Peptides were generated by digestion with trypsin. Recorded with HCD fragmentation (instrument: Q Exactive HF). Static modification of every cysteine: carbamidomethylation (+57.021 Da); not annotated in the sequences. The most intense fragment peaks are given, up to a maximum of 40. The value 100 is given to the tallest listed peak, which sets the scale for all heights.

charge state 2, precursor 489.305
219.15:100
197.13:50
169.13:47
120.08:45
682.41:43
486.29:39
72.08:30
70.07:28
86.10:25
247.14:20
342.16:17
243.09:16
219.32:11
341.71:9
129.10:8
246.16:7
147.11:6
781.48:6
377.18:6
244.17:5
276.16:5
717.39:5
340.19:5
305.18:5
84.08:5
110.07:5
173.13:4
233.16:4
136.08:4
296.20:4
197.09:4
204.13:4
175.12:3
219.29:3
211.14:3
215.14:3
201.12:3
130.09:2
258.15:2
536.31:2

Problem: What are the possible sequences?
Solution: VPVPVPIEK
How sure: confident, 99%

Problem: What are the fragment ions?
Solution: 70.07 Imm-P, 72.08 Imm-V, 84.08 Imm-K-NH3, 86.10 Imm-L/I, 129.10 y(1)-H2O, 130.09 y(1)-NH3, 147.11 y(1), 169.13 a(2), 197.13 b(2), 211.14 int. PI, 258.15 y(2)-H2O, 276.16 y(2), 296.20 b(3), 340.19 int. PIE, 341.71 y(6)++, 486.29 y(4), 536.31 int. PVPIE, 682.41 y(6), 781.48 y(7)